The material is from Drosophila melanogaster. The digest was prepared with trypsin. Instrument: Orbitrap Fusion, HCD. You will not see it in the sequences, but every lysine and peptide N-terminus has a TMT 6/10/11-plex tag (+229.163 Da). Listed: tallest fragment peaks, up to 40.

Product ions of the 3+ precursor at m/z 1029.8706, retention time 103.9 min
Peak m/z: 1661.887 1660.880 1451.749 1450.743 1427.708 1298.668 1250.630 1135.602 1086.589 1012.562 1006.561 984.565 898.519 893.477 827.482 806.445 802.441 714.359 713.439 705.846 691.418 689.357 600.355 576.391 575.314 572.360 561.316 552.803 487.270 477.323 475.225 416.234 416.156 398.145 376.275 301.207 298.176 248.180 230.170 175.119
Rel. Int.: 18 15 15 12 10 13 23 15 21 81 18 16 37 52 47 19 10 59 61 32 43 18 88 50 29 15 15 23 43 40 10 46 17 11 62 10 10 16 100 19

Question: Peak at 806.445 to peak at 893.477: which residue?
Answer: The observed gap, 87.032, agrees with the residue mass of serine (S), 87.032.

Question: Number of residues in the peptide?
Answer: The peptide has 24 residues.

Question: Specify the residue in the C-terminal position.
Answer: K, lysine.

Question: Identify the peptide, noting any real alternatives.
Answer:
- ADALINANHYDPLSIDEISDDVTK (high, 99%)

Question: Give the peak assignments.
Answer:
cleaved tag: 230.170
int(PLS): 298.176
b(1): 301.207
y(1): 376.275
int(HYD): 416.156
b(2): 416.234
y(2): 477.323
b(3): 487.270
a(4): 572.360
b(9)++: 575.314
y(3): 576.391
b(4): 600.355
y(4): 691.418
b(11)-NH3++: 705.846
b(5): 713.439
b(11)++: 714.359
y(5): 806.445
b(6): 827.482
y(6): 893.477
b(7): 898.519
a(8): 984.565
y(7): 1006.561
b(8): 1012.562
y(8): 1135.602
y(9): 1250.630
b(11): 1427.708
y(11): 1450.743
y(11) M+1: 1451.749
y(13): 1660.880
y(13) M+1: 1661.887

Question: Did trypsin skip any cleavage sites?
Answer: None were missed.

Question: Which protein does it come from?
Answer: Trio (trio, Q7KY09), residues 960 to 983 (shared; other genes: 1).